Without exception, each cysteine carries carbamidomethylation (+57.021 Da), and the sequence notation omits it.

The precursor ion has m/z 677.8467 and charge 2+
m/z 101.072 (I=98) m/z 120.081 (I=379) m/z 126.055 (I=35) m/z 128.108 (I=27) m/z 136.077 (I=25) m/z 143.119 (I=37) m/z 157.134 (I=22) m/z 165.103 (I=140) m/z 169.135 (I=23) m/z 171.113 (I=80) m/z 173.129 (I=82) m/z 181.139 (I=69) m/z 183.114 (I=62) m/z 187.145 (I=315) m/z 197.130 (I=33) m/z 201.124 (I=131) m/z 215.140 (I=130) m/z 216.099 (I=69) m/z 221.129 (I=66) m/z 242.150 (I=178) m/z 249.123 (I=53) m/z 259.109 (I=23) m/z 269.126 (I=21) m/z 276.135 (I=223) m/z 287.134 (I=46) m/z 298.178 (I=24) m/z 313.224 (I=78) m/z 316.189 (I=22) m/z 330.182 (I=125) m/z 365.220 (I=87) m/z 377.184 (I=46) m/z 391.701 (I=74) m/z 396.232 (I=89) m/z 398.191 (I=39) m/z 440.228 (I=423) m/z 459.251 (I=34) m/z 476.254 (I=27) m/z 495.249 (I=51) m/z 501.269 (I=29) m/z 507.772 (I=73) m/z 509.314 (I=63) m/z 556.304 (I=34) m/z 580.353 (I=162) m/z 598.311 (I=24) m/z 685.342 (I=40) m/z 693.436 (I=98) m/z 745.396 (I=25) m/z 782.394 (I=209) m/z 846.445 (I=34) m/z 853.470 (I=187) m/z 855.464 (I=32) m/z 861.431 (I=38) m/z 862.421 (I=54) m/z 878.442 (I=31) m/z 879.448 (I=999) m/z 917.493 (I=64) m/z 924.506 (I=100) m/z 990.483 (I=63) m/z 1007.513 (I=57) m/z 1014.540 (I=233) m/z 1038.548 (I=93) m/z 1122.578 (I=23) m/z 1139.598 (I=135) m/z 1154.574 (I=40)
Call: VTFQPPSSIGCR[+6.0201] - near certain, 99%
PTMs: a heavy SILAC label on R12; Elemental formula: C52[13C]6H93N17O18S; Error: -1.3 ppm; Bond coverage: 9 of 11; From protein: Shootin-1 (SHTN1, A0MZ66); Position in protein: 555-566
Labelled peaks:
m/z 101.072 (I=98)(imm(Q)) m/z 120.081 (I=379)(imm(F)) m/z 126.055 (I=35)(unassigned) m/z 128.108 (I=27)(unassigned) m/z 136.077 (I=25)(unassigned) m/z 143.119 (I=37)(internal IG-CO) m/z 157.134 (I=22)(unassigned) m/z 165.103 (I=140)(unassigned) m/z 169.135 (I=23)(unassigned) m/z 171.113 (I=80)(internal IG) m/z 173.129 (I=82)(a2) m/z 181.139 (I=69)(y1) m/z 183.114 (I=62)(b2-H2O) m/z 187.145 (I=315)(unassigned) m/z 197.130 (I=33)(unassigned) m/z 201.124 (I=131)(b2) m/z 215.140 (I=130)(unassigned) m/z 216.099 (I=69)(unassigned) m/z 221.129 (I=66)(internal TF-CO) m/z 242.150 (I=178)(unassigned) m/z 249.123 (I=53)(internal TF) m/z 259.109 (I=23)(unassigned) m/z 269.126 (I=21)(unassigned) m/z 276.135 (I=223)(internal FQ) m/z 287.134 (I=46)(unassigned) m/z 298.178 (I=24)(unassigned) m/z 313.224 (I=78)(unassigned) m/z 316.189 (I=22)(unassigned) m/z 330.182 (I=125)(b3-H2O) m/z 365.220 (I=87)(unassigned) m/z 377.184 (I=46)(internal TFQ) m/z 391.701 (I=74)(y7^2) m/z 396.232 (I=89)(unassigned) m/z 398.191 (I=39)(y3) m/z 440.228 (I=423)(y8^2) m/z 459.251 (I=34)(unassigned) m/z 476.254 (I=27)(b4) m/z 495.249 (I=51)(y9-H2O^2) m/z 501.269 (I=29)(unassigned) m/z 507.772 (I=73)(unassigned) m/z 509.314 (I=63)(unassigned) m/z 556.304 (I=34)(unassigned) m/z 580.353 (I=162)(unassigned) m/z 598.311 (I=24)(y5) m/z 685.342 (I=40)(y6) m/z 693.436 (I=98)(unassigned) m/z 745.396 (I=25)(unassigned) m/z 782.394 (I=209)(y7) m/z 846.445 (I=34)(unassigned) m/z 853.470 (I=187)(unassigned) m/z 855.464 (I=32)(unassigned) m/z 861.431 (I=38)(y8-H2O) m/z 862.421 (I=54)(y8-NH3) m/z 878.442 (I=31)(unassigned) m/z 879.448 (I=999)(y8) m/z 917.493 (I=64)(unassigned) m/z 924.506 (I=100)(unassigned) m/z 990.483 (I=63)(y9-NH3) m/z 1007.513 (I=57)(y9) m/z 1014.540 (I=233)(b10) m/z 1038.548 (I=93)(unassigned) m/z 1122.578 (I=23)(unassigned) m/z 1139.598 (I=135)(unassigned) m/z 1154.574 (I=40)(y10)

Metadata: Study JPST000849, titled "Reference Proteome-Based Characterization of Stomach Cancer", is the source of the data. In terms of species, the sample is from Homo sapiens. Experimental condition: strain: SNU-5; material: cells; health: stomach cancer; fraction: fraction 7. The digest was prepared with trypsin. Mass spectrometer Q Exactive, fragmentation HCD.